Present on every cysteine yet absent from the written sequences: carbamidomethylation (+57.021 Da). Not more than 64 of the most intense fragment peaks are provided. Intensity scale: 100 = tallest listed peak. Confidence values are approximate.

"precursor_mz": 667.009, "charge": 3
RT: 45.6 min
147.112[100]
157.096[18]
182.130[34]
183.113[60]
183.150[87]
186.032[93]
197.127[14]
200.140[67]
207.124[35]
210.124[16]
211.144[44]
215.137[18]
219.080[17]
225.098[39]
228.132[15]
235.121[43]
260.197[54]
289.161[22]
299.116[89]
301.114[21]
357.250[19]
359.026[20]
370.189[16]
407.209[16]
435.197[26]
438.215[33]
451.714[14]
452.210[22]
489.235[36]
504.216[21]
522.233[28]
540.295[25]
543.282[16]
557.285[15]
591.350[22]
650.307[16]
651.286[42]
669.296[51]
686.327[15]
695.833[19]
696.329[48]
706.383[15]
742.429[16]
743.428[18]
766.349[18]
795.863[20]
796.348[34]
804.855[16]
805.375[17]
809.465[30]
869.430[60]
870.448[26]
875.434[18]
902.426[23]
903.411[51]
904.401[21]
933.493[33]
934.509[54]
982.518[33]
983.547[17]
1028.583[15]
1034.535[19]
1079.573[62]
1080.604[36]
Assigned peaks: 147.112 is y1; 260.197 is y2; 591.350 is y5; 706.383 is y6; 869.430 is y7; 982.518 is y8; 1079.573 is y9; 540.295 is y9^2; 228.132 is b2; 686.327 is b6; 210.124 is b2-18; 435.197 is b4-17; 522.233 is b5-17; 669.296 is b6-17; 766.349 is b7-17; 902.426 is b8-18; 903.411 is b8-17; 451.714 is b8-18^2; 452.210 is b8-17^2; 557.285 is b10-17^2; 695.833 is b12-18^2; 696.329 is b12-17^2; 804.855 is b14-18^2; 200.140 is a2; 489.235 is int. PLYD
Plausible peptides:
1. QVSHSFPHPLYDMSLLK | very strong
Chemical formula: C92H139N23O25S
Backbone bonds with an ion: 9 of 16
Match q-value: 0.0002
Specificity: one end was not made by the enzyme
Order taken from the database: Q1-V2, S3-F6, P7-H8, M13-L15

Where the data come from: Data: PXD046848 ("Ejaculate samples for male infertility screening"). The specimen is from Homo sapiens. The sample: material: whole ejaculate; clinical group: healthy normozoospermic fertile. Proteins were cut into peptides with trypsin. For these measurements the instrument was Q Exactive HF.